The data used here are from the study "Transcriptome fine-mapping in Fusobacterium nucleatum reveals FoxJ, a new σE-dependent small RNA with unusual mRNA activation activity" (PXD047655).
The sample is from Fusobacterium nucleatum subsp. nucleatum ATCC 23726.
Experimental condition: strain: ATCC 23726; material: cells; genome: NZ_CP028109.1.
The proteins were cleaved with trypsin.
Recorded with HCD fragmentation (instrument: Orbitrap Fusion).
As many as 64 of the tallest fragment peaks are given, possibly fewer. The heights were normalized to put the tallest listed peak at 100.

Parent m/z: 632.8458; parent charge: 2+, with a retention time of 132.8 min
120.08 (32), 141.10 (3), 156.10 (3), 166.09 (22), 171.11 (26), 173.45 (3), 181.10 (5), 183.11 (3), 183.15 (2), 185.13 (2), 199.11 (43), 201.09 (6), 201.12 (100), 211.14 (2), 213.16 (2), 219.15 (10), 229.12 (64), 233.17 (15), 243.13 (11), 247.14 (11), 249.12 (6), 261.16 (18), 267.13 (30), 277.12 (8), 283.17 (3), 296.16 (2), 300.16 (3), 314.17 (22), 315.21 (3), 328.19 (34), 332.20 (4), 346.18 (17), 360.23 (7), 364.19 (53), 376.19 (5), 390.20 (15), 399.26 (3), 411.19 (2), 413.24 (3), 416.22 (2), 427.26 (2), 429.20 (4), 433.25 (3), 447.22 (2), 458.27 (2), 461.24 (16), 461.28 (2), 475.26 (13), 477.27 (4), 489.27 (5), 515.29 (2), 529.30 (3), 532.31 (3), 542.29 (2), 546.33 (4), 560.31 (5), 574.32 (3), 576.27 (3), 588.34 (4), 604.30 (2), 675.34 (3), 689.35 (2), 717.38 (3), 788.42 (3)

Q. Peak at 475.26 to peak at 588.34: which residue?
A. The step is 113.08; leucine or isoleucine (L/I) has residue mass 113.08 and matches it.

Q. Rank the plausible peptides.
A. DIVFLEALPTF (0.99)

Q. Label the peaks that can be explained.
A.
- immonium F, 120.08
- y1, 166.09
- internal PT-CO, 171.11
- internal PT-H2O, 181.10
- internal LP-CO, 183.15
- internal AL, 185.13
- internal PT, 199.11
- internal EA, 201.09
- a2, 201.12
- internal LP, 211.14
- internal IV, 213.16
- internal VF-CO, 219.15
- b2, 229.12
- internal FL-CO, 233.17
- internal LE, 243.13
- internal VF, 247.14
- y2-H2O, 249.12
- internal FL, 261.16
- y2, 267.13
- internal LEA-H2O, 296.16
- internal LEA, 314.17
- b3, 328.19
- y3-H2O, 346.18
- internal IVF, 360.23
- y3, 364.19
- internal FLE, 390.20
- internal LEAL, 427.26
- internal FLEA, 461.24
- b4, 475.26
- y4, 477.27
- internal VFLE, 489.27
- b5, 588.34
- b6, 717.38
- b7, 788.42

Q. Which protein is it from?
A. Phosphoribosyl transferase domain protein (HMPREF0397_0144, D5RAA9), residues 167 to 177.